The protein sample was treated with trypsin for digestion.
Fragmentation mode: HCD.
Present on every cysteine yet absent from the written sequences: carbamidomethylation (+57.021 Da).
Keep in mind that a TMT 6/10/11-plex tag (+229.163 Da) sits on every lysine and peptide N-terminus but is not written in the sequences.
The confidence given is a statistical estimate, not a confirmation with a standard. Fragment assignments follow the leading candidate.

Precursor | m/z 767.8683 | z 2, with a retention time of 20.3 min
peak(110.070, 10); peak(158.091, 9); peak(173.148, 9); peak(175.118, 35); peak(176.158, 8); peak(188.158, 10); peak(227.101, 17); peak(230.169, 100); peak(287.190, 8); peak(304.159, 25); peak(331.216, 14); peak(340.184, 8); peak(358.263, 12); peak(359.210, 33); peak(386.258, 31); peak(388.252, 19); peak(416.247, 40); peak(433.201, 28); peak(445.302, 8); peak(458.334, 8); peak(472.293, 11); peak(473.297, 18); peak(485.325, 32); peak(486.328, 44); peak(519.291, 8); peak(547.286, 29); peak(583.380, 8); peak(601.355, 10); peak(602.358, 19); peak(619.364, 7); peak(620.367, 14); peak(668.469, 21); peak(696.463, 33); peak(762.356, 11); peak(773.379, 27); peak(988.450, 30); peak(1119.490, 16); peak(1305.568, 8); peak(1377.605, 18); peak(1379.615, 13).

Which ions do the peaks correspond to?
175.118: y1 +R | 304.159: y2 +E | 433.201: y3 +E | 762.356: y6 +ITD | 988.450: y8 +PE | 1119.490: y9 +M | 416.247: b1 +W | 547.286: b2 +M | 773.379: b4 +PE | 158.091: y1-NH3 | 388.252: a1 | 519.291: a2 | 340.184: int PEI | 230.169: intact tag

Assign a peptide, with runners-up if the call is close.
1. WMPEITDEER | 99%

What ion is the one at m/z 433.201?
The peak at m/z 433.201 is the ion y3, which here means the last 3 residues (EER), charge 1+.

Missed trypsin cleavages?
No.